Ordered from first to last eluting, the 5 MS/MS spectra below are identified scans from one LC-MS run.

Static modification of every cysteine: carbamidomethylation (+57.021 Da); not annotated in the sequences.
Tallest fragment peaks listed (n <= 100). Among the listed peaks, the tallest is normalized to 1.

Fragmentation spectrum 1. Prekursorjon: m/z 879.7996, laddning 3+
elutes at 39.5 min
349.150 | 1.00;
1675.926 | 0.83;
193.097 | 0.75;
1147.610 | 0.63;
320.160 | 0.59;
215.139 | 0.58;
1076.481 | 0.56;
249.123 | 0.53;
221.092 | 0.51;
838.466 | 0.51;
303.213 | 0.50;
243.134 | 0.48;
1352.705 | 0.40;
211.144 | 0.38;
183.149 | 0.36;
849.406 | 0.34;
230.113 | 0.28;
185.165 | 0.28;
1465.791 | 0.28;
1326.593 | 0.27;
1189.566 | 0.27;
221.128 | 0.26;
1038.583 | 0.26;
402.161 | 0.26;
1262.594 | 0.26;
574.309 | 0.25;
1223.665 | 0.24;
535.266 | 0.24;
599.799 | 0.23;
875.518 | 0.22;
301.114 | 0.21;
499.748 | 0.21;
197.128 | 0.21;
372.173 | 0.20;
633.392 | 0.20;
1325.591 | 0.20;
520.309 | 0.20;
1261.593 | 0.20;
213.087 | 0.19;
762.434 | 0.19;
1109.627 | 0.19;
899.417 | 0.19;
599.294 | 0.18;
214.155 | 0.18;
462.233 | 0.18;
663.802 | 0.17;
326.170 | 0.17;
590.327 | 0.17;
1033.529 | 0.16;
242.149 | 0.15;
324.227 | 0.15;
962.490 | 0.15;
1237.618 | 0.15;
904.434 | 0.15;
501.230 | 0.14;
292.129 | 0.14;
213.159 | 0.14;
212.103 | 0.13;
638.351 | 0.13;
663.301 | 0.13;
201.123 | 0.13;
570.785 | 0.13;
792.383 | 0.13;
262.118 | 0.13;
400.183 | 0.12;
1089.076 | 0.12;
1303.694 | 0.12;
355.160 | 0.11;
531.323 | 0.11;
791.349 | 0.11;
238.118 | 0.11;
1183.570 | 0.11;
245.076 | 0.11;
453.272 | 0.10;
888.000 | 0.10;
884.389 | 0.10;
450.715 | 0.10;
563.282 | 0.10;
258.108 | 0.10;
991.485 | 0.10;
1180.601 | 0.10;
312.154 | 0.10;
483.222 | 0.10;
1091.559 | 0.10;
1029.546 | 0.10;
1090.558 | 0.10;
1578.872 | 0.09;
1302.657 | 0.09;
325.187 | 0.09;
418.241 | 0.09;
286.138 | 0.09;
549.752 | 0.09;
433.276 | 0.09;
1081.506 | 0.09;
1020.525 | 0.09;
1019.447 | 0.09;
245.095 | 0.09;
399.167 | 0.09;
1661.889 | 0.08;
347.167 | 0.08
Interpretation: GYQITQGDVPIIENAYLELSTGKK - 99%
Ion assignments: a2+ at 193.10 | b2+ at 221.09 | int QGD at 301.11 | int DVP at 312.15 | int PII at 324.23 | b3+ at 349.15 | int QGDV at 400.18 | int TQGD at 402.16 | y4+ at 433.28 | int PIIE at 453.27 | b4+ at 462.23 | y5+ at 520.31 | b5+ at 563.28 | y6+ at 633.39 | int PIIENA at 638.35 | y7+ at 762.43 | y15++ at 838.47 | y8+ at 875.52 | y16++ at 888.00 | y19-NH3++ at 1029.55 | y9+ at 1038.58 | y10+ at 1109.63 | y11+ at 1223.67 | b23-NH3++ at 1237.62 | y12+ at 1352.71 | y13+ at 1465.79 | y14+ at 1578.87 | y15+ at 1675.93

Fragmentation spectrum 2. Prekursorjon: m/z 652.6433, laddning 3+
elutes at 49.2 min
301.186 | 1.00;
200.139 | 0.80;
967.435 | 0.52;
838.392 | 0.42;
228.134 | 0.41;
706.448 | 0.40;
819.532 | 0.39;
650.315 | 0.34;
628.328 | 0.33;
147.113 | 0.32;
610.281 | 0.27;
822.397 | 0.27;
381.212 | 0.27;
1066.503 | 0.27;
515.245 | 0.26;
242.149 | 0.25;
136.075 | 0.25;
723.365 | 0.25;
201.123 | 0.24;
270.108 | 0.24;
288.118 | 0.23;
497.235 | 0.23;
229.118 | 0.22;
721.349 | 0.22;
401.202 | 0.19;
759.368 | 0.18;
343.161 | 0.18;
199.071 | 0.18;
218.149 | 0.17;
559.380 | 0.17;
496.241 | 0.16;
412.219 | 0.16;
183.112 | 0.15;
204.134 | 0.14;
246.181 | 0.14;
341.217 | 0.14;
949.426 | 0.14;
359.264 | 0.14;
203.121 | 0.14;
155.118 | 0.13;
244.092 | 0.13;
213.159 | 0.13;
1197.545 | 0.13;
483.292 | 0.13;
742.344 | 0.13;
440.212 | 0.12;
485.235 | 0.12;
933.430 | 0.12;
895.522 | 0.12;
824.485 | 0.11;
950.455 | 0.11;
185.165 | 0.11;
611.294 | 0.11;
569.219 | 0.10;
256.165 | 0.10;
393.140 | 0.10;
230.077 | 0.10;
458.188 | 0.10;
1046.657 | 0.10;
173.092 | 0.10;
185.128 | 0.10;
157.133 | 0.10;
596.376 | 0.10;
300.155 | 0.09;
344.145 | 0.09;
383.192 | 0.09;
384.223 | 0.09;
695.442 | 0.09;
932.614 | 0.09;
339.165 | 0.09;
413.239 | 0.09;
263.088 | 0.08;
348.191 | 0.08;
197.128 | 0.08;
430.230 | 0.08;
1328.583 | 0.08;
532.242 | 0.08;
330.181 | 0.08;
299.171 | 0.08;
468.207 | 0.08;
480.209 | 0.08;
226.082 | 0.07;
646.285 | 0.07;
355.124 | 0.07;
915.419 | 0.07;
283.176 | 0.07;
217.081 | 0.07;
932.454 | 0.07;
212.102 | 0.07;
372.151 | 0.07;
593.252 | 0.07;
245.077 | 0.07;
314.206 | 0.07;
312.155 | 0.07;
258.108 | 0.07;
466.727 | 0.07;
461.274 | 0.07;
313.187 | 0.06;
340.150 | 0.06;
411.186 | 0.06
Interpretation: NIDTAIMMVEDLNDYAK - 99%
Ion assignments: imm. Y at 136.08 | y1+ at 147.11 | a2+ at 200.14 | y2-NH3+ at 201.12 | y2+ at 218.15 | b2+ at 228.13 | int DTA-H2O at 270.11 | int DTA at 288.12 | b3+ at 343.16 | int VED at 344.15 | y3+ at 381.21 | int NDY at 393.14 | int IDTA at 401.20 | y7-NH3++ at 411.19 | int DLND at 458.19 | y4+ at 496.24 | b5-H2O+ at 497.24 | b5+ at 515.25 | y5-NH3+ at 593.25 | y5+ at 610.28 | b6+ at 628.33 | y6+ at 723.37 | b7-NH3+ at 742.34 | b7+ at 759.37 | y7+ at 838.39 | y8-H2O+ at 949.43 | y8+ at 967.44 | y9+ at 1066.50 | y10+ at 1197.55 | y11+ at 1328.58
Probable second peptide in the scan: AALQVLVEAIQTAGYEPGK/3 at m/z 653.36, with y2+ at 204.13 | b3+ at 256.17 | y3+ at 301.19 | b4+ at 384.22 | y4+ at 430.23 | b5+ at 483.29 | b6+ at 596.38 | y6+ at 650.32 | b7+ at 695.44 | y7+ at 721.35 | y8+ at 822.40 | b8+ at 824.49 | b9+ at 895.52 | y9+ at 950.46

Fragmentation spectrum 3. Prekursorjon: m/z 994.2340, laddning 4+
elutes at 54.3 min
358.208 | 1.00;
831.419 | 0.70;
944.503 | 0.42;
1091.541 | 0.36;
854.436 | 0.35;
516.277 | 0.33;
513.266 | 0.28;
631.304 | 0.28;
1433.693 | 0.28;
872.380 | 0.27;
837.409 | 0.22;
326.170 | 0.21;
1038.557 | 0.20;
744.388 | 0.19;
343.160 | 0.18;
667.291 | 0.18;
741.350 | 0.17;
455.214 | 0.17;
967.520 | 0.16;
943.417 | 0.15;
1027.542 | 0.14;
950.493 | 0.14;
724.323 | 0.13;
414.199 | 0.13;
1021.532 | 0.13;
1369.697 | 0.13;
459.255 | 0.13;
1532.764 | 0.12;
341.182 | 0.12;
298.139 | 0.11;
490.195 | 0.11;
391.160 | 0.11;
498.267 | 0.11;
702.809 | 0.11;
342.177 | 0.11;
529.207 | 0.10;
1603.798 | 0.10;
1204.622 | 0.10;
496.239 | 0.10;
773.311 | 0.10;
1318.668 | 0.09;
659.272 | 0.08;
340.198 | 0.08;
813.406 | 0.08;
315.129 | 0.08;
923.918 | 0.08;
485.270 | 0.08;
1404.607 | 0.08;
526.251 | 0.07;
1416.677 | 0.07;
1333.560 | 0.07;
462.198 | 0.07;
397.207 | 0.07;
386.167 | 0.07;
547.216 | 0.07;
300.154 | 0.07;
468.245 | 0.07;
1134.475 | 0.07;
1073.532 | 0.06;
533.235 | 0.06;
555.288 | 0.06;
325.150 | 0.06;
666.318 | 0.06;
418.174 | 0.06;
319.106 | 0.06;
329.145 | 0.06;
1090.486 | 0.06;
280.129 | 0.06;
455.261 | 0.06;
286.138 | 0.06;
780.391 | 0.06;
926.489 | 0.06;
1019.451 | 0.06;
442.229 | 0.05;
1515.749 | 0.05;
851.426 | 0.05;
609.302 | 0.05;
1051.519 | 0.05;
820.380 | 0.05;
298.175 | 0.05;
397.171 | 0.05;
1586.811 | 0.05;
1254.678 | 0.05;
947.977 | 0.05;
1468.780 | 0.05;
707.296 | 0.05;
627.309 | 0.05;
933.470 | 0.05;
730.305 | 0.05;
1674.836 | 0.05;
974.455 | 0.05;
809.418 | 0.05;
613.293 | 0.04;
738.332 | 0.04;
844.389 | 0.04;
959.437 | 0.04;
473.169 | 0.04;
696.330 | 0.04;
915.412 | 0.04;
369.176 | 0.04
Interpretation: AVENVNNIIAPEVEGM[+15.9949]NVFDQAAVDNLM[+15.9949]ISLDGTPNK - 99%
Ion assignments: int APE-H2O at 280.13 | int VEG at 286.14 | int APE at 298.14 | b3+ at 300.15 | int DQA at 315.13 | int GM[+15.9949]N at 319.11 | int VEN-H2O at 325.15 | int PEV at 326.17 | int VDN at 329.15 | y3-H2O+ at 340.20 | y3-NH3+ at 341.18 | int NNI at 342.18 | int VEN at 343.16 | y3+ at 358.21 | int DQAA at 386.17 | int FDQ at 391.16 | b4-NH3+ at 397.17 | int APEV at 397.21 | b4+ at 414.20 | int GM[+15.9949]NV at 418.17 | y4-NH3+ at 442.23 | int PEVE at 455.21 | int NNII at 455.26 | y4+ at 459.26 | int FDQA at 462.20 | a5+ at 485.27 | int DNLM[+15.9949] at 490.20 | b5-NH3+ at 496.24 | y5-H2O+ at 498.27 | b5+ at 513.27 | y5+ at 516.28 | b6-H2O+ at 609.30 | y6-H2O+ at 613.29 | b6+ at 627.31 | y6+ at 631.30 | int PEVEGM[+15.9949] at 659.27 | b7-NH3+ at 724.32 | b7+ at 741.35 | y7+ at 744.39 | y8-H2O+ at 813.41 | y8+ at 831.42 | b8-NH3+ at 837.41 | b8+ at 854.44 | y9-H2O+ at 926.49 | y9+ at 944.50 | b9-NH3+ at 950.49 | b9+ at 967.52 | b10-NH3+ at 1021.53 | y10-CH4SO+ at 1027.54 | b10+ at 1038.56 | y10-H2O+ at 1073.53 | y10+ at 1091.54 | y11+ at 1204.62 | y12+ at 1318.67 | y13-CH4SO+ at 1369.70 | y13-NH3+ at 1416.68 | y13+ at 1433.69 | y14+ at 1532.76 | y15+ at 1603.80 | y16+ at 1674.84

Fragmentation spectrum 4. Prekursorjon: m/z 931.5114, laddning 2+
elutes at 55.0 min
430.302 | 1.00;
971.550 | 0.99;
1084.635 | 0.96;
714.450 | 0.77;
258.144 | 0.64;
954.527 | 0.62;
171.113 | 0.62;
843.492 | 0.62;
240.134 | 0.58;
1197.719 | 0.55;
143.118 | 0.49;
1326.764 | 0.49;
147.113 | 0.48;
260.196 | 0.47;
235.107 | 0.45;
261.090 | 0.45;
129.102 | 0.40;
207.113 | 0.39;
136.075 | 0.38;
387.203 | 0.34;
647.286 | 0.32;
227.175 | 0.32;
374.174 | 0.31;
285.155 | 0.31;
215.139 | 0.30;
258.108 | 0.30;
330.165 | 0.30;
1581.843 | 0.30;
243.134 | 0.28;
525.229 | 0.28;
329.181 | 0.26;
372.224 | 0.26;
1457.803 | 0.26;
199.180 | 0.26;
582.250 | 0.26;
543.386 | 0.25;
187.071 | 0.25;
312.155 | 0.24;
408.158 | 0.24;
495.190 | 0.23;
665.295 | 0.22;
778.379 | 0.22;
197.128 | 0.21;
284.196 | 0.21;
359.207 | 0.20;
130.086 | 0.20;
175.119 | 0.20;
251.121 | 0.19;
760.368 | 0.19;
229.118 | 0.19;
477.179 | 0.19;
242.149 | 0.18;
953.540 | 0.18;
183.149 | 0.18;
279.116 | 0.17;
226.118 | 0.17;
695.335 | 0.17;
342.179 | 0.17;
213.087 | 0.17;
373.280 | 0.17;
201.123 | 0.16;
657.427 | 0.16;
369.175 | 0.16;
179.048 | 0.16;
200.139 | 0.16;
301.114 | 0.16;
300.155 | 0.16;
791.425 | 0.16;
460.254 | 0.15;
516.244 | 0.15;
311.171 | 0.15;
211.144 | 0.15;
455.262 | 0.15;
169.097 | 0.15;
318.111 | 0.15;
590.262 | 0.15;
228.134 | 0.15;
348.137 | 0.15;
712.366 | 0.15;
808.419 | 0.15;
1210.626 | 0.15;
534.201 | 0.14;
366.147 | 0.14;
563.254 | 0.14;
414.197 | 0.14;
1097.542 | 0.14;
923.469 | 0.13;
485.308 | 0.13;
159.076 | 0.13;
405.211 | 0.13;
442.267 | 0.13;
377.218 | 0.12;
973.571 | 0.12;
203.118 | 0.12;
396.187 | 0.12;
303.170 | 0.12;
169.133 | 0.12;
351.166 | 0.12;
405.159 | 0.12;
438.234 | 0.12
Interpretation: GLSFMELIQEGNIGLIK - 99%
Ion assignments: y1-H2O+ at 129.10 | y1-NH3+ at 130.09 | a2+ at 143.12 | y1+ at 147.11 | int EG-CO at 159.08 | b2+ at 171.11 | int EG at 187.07 | int LI-CO at 199.18 | int NI-CO at 200.14 | int LS at 201.12 | int SF-CO at 207.11 | int EL-CO at 215.14 | int LI at 227.18 | int NI at 228.13 | int SF at 235.11 | b3-H2O+ at 240.13 | int IQ at 242.15 | int EL at 243.13 | int FM-CO at 251.12 | int QE at 258.11 | b3+ at 258.14 | y2+ at 260.20 | int ME at 261.09 | int FM at 279.12 | int IGL at 284.20 | int GNI at 285.16 | int EGN at 301.11 | int GNIG at 342.18 | int SFM-H2O at 348.14 | int SFM at 366.15 | y3+ at 373.28 | int MEL at 374.17 | a4+ at 377.22 | b4-H2O+ at 387.20 | b4+ at 405.21 | int FME at 408.16 | int EGNI at 414.20 | y4+ at 430.30 | int SFME at 495.19 | y5+ at 543.39 | b6-H2O+ at 647.29 | y6+ at 657.43 | b6+ at 665.30 | y7+ at 714.45 | b7-H2O+ at 760.37 | b7+ at 778.38 | y8+ at 843.49 | y9-H2O+ at 953.54 | y9-NH3+ at 954.53 | y9+ at 971.55 | y10+ at 1084.64 | y11+ at 1197.72 | y12+ at 1326.76 | y13+ at 1457.80

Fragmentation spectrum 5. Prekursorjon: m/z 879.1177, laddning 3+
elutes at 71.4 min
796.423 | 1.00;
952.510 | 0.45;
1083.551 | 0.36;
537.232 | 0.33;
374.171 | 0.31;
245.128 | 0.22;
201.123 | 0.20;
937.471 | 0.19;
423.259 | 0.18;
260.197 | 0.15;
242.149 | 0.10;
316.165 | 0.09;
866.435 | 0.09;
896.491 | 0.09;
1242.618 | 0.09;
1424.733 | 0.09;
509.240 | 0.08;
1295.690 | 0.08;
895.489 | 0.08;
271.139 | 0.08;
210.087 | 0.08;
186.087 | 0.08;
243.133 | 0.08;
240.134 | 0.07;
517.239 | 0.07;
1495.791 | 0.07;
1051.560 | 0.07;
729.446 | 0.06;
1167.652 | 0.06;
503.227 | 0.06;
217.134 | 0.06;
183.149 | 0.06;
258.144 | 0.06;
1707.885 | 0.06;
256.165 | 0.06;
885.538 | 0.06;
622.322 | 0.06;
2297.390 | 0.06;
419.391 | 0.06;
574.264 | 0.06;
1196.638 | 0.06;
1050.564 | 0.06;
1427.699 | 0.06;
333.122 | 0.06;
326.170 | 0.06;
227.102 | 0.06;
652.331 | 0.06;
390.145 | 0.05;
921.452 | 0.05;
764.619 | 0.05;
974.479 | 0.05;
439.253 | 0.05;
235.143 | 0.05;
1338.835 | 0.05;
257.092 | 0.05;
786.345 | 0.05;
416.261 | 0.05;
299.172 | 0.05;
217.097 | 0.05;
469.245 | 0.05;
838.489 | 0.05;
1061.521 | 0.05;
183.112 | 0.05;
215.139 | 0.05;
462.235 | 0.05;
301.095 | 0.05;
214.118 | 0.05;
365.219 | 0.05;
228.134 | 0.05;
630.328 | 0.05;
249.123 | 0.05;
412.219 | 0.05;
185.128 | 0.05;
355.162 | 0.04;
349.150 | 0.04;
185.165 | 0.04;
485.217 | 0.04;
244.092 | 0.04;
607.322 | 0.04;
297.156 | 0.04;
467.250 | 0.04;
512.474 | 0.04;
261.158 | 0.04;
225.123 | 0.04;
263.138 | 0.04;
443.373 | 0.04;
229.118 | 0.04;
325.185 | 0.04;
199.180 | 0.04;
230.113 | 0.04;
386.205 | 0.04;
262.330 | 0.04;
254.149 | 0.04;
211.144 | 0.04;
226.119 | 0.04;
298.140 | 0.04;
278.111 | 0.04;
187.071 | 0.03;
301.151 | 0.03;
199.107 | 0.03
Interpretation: FSVYNALAAIGTCALMGVPFEYIK - 90%
Ion assignments: b2-H2O+ at 217.10 | int AIG at 242.15 | int GVP at 254.15 | int ALA at 256.17 | y2+ at 260.20 | int NAL at 299.17 | b3-H2O+ at 316.17 | int TCA at 333.12 | int YNA at 349.15 | int PFE at 374.17 | int GTCA at 390.15 | y3+ at 423.26 | int YNAL at 462.24 | int PFEY at 537.23 | y6+ at 796.42 | b8+ at 866.44 | y7+ at 895.49 | y7+ 13C at 896.49 | b9+ at 937.47 | y8+ at 952.51 | b10+ at 1050.56 | b10+ 13C at 1051.56 | y9+ at 1083.55 | y10+ at 1196.64 | y12+ at 1427.70

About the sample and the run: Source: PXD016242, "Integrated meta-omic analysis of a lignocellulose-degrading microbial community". The proteins had been digested by trypsin. Instrument: Q Exactive, HCD.